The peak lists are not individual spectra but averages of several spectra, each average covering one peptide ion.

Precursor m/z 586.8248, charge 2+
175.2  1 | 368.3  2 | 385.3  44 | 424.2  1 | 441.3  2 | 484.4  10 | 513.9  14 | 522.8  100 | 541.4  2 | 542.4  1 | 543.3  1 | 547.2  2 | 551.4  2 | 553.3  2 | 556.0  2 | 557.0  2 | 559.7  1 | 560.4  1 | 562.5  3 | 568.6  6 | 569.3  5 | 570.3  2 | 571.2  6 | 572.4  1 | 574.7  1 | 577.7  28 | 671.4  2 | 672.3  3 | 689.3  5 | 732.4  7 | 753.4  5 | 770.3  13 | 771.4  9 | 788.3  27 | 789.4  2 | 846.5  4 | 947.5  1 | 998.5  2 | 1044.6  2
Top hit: GAPTNFTVPIR - 0.99
PTMs: none; Monoisotopic mass: 1171.6350 Da; From protein: C-1-tetrahydrofolate synthase, cytoplasmic (SPBC839.16, Q8WZJ7); Location: 882-892; Taxon: Schizosaccharomyces pombe; Residues the ladder does not order: G1-A2, P3-T4, F6-T7, P9-I10
Assignments:
385.3,y3
484.4,y4
513.9,y9-H2O²⁺
522.8,y9²⁺
571.2,b6-NH3
577.7,parent-H2O²⁺
672.3,b7-NH3
689.3,b7
732.4,y6
770.3,b8-H2O
788.3,b8
789.4,b8 isotope
846.5,y7
998.5,b10

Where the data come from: The sample analysed here came from Schizosaccharomyces pombe. For these spectra the fragmentation method was CID. MS2 resolution: low (0.5 m/z tolerance).